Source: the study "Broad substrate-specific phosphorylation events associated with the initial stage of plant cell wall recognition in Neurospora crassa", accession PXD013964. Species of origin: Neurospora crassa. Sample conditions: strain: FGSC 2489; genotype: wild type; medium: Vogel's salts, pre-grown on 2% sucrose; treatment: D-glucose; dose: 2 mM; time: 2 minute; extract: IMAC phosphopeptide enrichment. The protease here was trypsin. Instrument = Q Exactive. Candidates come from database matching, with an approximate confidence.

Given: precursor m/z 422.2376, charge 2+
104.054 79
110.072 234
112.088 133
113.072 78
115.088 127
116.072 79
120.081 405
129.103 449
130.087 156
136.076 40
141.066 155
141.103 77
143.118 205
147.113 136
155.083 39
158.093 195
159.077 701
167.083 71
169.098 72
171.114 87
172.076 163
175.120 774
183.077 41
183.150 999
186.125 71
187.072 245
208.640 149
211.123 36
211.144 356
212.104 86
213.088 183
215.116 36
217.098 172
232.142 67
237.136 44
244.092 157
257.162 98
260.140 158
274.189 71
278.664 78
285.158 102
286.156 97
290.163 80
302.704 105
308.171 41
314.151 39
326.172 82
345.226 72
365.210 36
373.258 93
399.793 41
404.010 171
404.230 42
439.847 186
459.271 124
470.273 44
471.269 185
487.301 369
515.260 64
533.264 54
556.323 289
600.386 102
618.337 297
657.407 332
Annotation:
175.120 y(1)
274.189 y(2)
373.258 y(3)
487.301 y(4)
600.386 y(5)
657.407 y(6)
187.072 b(2)
244.092 b(3)
158.093 y(1)-NH3
257.162 y(2)-NH3
470.273 y(4)-NH3
159.077 a(2)
285.158 int GLN
112.088 immonium R-NH3
Likeliest peptide: DAGLNVVR
Conf.: 0.99
Molecular formula: C35H62N12O12 | Calculated monoisotopic mass: 842.4610 Da | Intensity explained: 32% | Bond coverage: 6 of 7 | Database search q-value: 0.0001 | Protein match: Pyruvate kinase (ace-8, Q7RVA8) | Protein positions: 55-62 | Species: Neurospora crassa | Order not shown by the fragments: D1-A2